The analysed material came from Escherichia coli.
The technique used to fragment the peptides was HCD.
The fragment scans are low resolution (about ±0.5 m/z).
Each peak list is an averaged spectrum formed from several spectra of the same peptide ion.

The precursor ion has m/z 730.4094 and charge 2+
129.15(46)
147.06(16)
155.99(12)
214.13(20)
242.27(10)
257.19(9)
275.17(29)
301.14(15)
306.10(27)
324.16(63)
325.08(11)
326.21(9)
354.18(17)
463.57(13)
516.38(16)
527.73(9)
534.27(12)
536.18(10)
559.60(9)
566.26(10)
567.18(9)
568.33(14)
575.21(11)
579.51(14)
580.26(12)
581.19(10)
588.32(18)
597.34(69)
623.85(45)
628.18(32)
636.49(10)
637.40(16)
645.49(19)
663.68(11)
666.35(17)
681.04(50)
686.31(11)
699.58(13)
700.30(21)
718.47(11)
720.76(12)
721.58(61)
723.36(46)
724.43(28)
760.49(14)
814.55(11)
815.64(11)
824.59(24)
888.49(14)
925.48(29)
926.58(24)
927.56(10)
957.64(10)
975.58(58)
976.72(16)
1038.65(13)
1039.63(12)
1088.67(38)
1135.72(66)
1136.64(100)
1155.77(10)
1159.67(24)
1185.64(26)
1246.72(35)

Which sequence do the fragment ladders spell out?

Precursor m/z 730.4094, charge 2+, neutral mass 1458.804 Da.

With water plus a proton (19.018) as the starting point, the y ladder from the C-terminus reads:
y1 147.06: +128.04 = K/Q
y2 275.17: +128.11 = K/Q
y4 516.38: +241.21 = a gap that fits K/Q + L/I (order open)
y5 645.49: +129.11 = E
y6 760.49: +115.00 = D
y7 888.49: +128.00 = K/Q
y8 975.58: +87.09 = S
y9 1088.67: +113.09 = L/I
y10 1159.67: +71.00 = A
y11 1246.72: +87.05 = S
Last y ion to MH+: 213.09 = a gap that fits G + R, or N + V (order open)

b series, N-terminal residue first, counted from a proton (1.007):
b2 214.13: +213.12 = a gap that fits G + R, or N + V (order open)
b3 301.14: +87.01 = S
b 700.30: +399.16 = a gap that this step does not resolve
b 1185.64: +485.34 = a gap that this step does not resolve
How far from the last b ion to MH+ minus water? 256.16 = maybe K/Q + K/Q

These singly charged ions give only part of the sequence: [213.12]SALS(K/Q)DE[241.21](K/Q)(K/Q). L stands for leucine or isoleucine, which have the same mass.

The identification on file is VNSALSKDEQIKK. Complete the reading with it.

213.12: VN, 213.111 by calculation
241.21: QI, 241.143 by calculation
Total: 1458.804 Da calculated, 1458.804 Da from the precursor.

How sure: 99%
Explained peaks: y1-H2O = 129.15, y1 = 147.06, b2 = 214.13, y2-H2O = 257.19, y2 = 275.17, b3 = 301.14, b4-H2O = 354.18, y4 = 516.38, y11^2 = 623.85, y5 = 645.49, y12^2 = 681.04, b7 = 700.30, p-H2O^2 = 721.58, y6 = 760.49, y7 = 888.49, y8 = 975.58, y8 iso1 = 976.72, y9 = 1088.67, y10 = 1159.67, b11 = 1185.64, y11 = 1246.72